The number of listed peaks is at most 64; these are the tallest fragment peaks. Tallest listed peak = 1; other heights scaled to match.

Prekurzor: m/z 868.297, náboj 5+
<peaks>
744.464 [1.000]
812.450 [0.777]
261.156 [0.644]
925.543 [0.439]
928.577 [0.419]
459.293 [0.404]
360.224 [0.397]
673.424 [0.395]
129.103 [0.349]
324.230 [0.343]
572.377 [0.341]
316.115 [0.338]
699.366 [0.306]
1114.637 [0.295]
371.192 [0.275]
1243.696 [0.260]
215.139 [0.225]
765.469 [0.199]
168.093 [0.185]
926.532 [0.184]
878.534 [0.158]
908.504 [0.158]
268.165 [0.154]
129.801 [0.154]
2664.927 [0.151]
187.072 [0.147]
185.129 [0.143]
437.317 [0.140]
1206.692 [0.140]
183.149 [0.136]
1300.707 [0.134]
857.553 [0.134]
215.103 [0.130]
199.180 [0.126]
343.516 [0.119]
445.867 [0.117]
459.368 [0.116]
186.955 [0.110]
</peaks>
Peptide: ITNIQEILPVLEQVVQQGKPLLLIAEDVEGEALATLVVNK (high)
Stretches of unproven order: I1-T2, N3-E6, P9-V28, G30-E31, N39-K40
Explained peaks: 129.103 -> y1-H2O, 185.129 -> int IA, 187.072 -> int EG, 215.103 -> int DV, 215.139 -> b2, 261.156 -> y2, 316.115 -> int AED, 324.230 -> int ILP, 360.224 -> y3, 371.192 -> int IQE, 437.317 -> int PLLL, 459.293 -> y4, 572.377 -> y5, 673.424 -> y6, 699.366 -> b6, 744.464 -> y7, 812.450 -> b7, 857.553 -> y8, 908.504 -> b8-NH3, 925.543 -> b8, 926.532 -> b8 M+1, 928.577 -> y9, 1114.637 -> y11, 1243.696 -> y12

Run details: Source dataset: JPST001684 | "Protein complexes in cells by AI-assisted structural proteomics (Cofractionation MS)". The sample was prepared from Bacillus subtilis subsp. subtilis str. 168. Sample details: strain: 168. Proteolysis was carried out with trypsin. Acquisition instrument: Q Exactive.